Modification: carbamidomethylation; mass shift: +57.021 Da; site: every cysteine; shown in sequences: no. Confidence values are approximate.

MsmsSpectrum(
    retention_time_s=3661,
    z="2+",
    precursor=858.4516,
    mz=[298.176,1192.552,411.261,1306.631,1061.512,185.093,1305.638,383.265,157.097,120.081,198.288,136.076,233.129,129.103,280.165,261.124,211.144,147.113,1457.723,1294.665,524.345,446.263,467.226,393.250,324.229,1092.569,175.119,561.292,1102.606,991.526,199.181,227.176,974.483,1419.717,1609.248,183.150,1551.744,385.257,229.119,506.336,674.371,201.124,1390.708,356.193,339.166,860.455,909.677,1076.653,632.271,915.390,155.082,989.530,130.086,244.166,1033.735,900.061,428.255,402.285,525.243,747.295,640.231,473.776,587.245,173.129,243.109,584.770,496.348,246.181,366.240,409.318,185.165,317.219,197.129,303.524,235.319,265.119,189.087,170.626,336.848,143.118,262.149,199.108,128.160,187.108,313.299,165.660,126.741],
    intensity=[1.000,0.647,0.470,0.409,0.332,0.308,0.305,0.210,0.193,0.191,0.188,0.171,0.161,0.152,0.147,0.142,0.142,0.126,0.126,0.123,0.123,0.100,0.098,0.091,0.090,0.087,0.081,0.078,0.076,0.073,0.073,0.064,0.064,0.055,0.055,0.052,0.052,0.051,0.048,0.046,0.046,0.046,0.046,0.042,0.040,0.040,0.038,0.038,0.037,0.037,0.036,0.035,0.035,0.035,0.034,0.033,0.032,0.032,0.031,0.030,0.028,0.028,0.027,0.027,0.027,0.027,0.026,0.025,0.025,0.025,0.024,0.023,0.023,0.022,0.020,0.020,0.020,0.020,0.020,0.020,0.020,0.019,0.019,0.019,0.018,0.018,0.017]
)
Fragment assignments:
129.103 y1-H2O
130.086 y1-NH3
147.113 y1
157.097 a2
183.150 PL-CO internal
185.093 b2
199.181 LI-CO internal
201.124 LD-CO internal
211.144 PL internal
227.176 LI internal
229.119 LD internal
246.181 y2
280.165 b3-H2O
298.176 b3
317.219 y3
324.229 PLI internal
383.265 a4
393.250 b4-H2O
411.261 b4
428.255 y4-H2O
446.263 y4
496.348 a5
506.336 b5-H2O
524.345 b5
561.292 y5
674.371 y6
974.483 y9
1061.512 y10
1192.552 y11
1305.638 y12
1306.631 y12 iso1
Likeliest peptide: SPLIIMSDANLDEAVK (99%)
Calculated mass: 1714.8811 Da; Error: +4.4 ppm; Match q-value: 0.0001; Organism: Schistosoma mansoni; Observed mass: 1714.889 Da; Order not shown by the fragments: S1-P2, D8-N10

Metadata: This one is from Schistosoma mansoni. Enzyme: trypsin.